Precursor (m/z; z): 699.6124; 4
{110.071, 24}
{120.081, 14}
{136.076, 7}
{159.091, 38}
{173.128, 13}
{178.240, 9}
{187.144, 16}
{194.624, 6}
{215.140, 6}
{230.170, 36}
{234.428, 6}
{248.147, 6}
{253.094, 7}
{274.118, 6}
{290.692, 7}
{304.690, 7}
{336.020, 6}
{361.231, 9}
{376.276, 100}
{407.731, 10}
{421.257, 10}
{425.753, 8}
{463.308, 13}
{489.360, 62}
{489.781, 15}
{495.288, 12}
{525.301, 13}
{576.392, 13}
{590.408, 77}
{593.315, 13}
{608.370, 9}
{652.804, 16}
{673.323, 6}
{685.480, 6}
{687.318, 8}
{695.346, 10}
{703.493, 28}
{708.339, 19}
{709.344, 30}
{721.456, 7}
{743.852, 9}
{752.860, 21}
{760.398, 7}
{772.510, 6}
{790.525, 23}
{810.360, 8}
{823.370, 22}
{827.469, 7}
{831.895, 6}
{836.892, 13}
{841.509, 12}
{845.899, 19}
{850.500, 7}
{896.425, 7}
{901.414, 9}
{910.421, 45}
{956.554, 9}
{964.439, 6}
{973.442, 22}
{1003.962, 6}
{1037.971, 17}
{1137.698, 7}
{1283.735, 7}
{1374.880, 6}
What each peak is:
y1 376.276
y3 590.408
y2 489.360
b13++ 910.421
W immonium 159.091
intact tag 230.170
b10++ 709.344
y4 703.493
H immonium 110.071
y5 790.525
b11++ 752.860
b12++ 845.899
b15-H2O++ 1037.971
int. LT-CO 187.144
b9++ 652.804
F immonium 120.081
b12-H2O++ 836.892
b11-H2O++ 743.852
b13-H2O++ 901.414
int. DH 253.094
y4-H2O 685.480
y5-H2O 772.510
int. SW 274.118
int. LT 215.140
Peptide candidates:
* FTDDDK[TMT6plex]TDHLSWEWSLTIK[TMT6plex] | 0.99
Precursor error: -0.5 ppm
Intensity explained: 62%
Bonds covered: 10 of 18
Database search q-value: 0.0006
Protein match: Rho GDP-dissociation inhibitor 1 (ARHGDIA, A0ABI7YR66)
Taxon: Felis catus
Neutral mass: 2794.420 Da
Residues the ladder does not order: F1-H9

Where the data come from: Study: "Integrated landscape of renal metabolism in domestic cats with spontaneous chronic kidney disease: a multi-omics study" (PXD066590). Sampled organism(s): Felis catus. Conditions of this sample: material: kidney medulla. Enzymatic digestion was performed using trypsin. Acquisition instrument: Orbitrap Fusion Lumos.